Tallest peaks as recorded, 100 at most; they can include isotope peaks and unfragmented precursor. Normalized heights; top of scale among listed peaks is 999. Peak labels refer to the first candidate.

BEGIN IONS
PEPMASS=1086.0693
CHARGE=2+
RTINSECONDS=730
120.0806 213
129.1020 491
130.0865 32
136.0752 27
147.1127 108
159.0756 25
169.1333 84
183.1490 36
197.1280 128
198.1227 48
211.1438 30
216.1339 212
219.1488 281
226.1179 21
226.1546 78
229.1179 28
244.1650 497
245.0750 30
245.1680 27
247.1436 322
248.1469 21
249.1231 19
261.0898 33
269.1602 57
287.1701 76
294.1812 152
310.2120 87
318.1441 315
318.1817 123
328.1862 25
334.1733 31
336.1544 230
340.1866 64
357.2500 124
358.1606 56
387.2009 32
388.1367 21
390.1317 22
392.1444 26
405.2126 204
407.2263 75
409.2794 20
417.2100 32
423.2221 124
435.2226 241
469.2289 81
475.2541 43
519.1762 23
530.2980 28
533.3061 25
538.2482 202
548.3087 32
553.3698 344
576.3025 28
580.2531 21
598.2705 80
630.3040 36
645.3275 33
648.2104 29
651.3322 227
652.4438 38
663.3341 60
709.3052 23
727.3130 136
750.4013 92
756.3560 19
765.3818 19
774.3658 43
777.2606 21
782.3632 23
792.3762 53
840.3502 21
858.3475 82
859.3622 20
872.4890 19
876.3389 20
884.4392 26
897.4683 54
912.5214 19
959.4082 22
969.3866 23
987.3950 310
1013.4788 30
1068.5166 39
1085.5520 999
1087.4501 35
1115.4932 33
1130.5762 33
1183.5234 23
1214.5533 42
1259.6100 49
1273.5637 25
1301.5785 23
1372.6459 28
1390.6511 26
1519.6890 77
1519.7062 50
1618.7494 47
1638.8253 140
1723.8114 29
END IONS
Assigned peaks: 120.0806 imm(F) | 129.1020 y1-H2O | 130.0865 y1-NH3 | 147.1127 y1 | 219.1488 a2 | 226.1546 y2-H2O | 244.1650 y2 | 245.1680 y2+i | 247.1436 b2 | 248.1469 b2+i | 269.1602 int(ASK-H2O) | 287.1701 int(ASK) | 310.2120 int(PVL) | 318.1817 b3 | 340.1866 int(PLE) | 357.2500 y3 | 387.2009 b4-H2O | 388.1367 int(EEE) | 390.1317 int(EEM) | 405.2126 b4 | 409.2794 int(VPVL) | 469.2289 int(PLEE) | 519.1762 int(EEEM) | 533.3061 b5 | 553.3698 y5 | 598.2705 int(PLEEE) | 630.3040 b11^2 | 652.4438 y6 | 727.3130 int(PLEEEE) | 872.4890 b8 | 912.5214 y8 | 1130.5762 b10 | 1259.6100 b11 | 1372.6459 b12-H2O | 1390.6511 b12 | 1519.7062 b13 | 1618.7494 b14 | 1638.8253 y14
Proposed sequence: FVASKPLEEEEMEVPVLPK
Reliability: very high
Mass error: +0.4 ppm
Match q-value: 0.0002
Observed mass: 2170.124 Da

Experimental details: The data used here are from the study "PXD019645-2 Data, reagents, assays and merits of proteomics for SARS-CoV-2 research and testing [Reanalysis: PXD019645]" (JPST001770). Digest: trypsin. What were the spectra measured on? Orbitrap Fusion Lumos.